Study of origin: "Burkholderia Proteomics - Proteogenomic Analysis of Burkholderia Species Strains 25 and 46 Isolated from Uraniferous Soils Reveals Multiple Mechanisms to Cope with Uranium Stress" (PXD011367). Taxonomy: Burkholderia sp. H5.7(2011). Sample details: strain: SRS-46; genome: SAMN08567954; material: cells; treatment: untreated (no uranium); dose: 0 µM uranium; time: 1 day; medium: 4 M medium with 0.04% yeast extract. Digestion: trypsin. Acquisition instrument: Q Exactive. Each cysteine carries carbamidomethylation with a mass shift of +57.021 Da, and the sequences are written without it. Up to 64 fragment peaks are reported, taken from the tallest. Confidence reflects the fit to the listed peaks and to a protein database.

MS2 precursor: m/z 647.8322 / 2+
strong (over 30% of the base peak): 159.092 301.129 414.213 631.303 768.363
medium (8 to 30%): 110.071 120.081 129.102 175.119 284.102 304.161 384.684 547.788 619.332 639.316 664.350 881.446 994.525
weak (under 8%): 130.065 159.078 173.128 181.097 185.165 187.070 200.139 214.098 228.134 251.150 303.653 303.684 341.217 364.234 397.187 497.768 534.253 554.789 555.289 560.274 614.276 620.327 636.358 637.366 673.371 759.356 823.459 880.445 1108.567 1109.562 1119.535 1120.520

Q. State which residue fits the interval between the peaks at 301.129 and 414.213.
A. The two peaks differ by 113.084; this matches leucine or isoleucine (L/I), residue mass 113.084.

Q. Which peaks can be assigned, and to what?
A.
y5	631.303
y6	768.363
b2	301.129
imm(W)	159.092
b3	414.213
y7	881.446
y2	304.161
imm(H)	110.071
precursor-NH3^2	639.316
b2-NH3	284.102
y1	175.119
y8	994.525
y6^2	384.684
b5	664.350
int LH	251.150
int NL	228.134
y5-NH3	614.276
int LLH	364.234
y4	534.253
y8^2	497.768
y9^2 13C	555.289
y9^2	554.789
a5	636.358
int NL-CO	200.139
y9 13C	1109.562
y9	1108.567
b3-NH3	397.187
int NLL	341.217

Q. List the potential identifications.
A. WNLLHPTEER
Estimated confidence: 0.99
Competing matches: nothing close

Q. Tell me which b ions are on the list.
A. b2, b3 and b5.

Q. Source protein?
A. Pyruvate dehydrogenase E1 component (aceE_3, A0AAE8NJW9, Burkholderia cepacia), residues 785 to 794 (shared; other genes: 1).

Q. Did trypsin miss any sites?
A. No, none.

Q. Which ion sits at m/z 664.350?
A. It is b5 at m/z 664.350: the first 5 residues (WNLLH), charge 1+.